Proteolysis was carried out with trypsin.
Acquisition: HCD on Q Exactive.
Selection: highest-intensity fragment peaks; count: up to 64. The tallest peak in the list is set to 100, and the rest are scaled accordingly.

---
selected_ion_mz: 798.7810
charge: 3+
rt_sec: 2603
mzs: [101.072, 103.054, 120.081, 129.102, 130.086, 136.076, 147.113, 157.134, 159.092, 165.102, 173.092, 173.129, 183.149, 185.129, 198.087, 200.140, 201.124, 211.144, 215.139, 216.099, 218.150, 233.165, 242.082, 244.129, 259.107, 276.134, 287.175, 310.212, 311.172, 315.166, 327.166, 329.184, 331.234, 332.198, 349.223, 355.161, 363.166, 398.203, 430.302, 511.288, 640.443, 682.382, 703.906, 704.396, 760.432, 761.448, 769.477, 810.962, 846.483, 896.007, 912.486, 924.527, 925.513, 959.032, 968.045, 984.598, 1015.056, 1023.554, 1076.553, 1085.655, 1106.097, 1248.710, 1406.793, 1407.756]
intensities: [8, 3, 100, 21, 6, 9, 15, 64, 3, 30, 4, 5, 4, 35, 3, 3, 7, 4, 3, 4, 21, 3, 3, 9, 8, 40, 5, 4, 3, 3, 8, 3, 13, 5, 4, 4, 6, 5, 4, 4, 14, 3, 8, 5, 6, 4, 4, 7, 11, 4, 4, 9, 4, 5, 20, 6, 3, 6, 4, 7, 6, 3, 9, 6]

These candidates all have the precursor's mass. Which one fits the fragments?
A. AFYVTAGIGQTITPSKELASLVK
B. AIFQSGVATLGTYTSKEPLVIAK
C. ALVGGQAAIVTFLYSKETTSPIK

The answer is B.

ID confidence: 0.99
Fragment ions: [(101.072, "imm(Q)"), (120.081, "imm(F)"), (129.102, "y(1)-H2O"), (130.086, "y(1)-NH3"), (136.076, "imm(Y)"), (147.113, "y(1)"), (157.134, "a(2)"), (173.092, "int AT"), (183.149, "int PL-CO"), (185.129, "b(2)"), (198.087, "int QS-H2O"), (200.140, "y(2)-H2O"), (201.124, "y(2)-NH3"), (211.144, "int PL"), (215.139, "int TL"), (216.099, "int QS"), (218.150, "y(2)"), (244.129, "int SGV"), (276.134, "int FQ"), (310.212, "int PLV"), (315.166, "int SGVA"), (329.184, "int GVAT"), (331.234, "y(3)"), (332.198, "b(3)"), (363.166, "int FQS"), (430.302, "y(4)"), (640.443, "y(6)"), (703.906, "y(13)++"), (760.432, "y(14)++"), (769.477, "y(7)"), (810.962, "y(15)++"), (846.483, "y(16)++"), (896.007, "y(17)++"), (924.527, "y(18)++"), (959.032, "y(19)-H2O++"), (968.045, "y(19)++"), (984.598, "y(9)"), (1023.554, "b(20)-H2O++"), (1085.655, "y(10)"), (1248.710, "y(11)"), (1406.793, "y(13)")]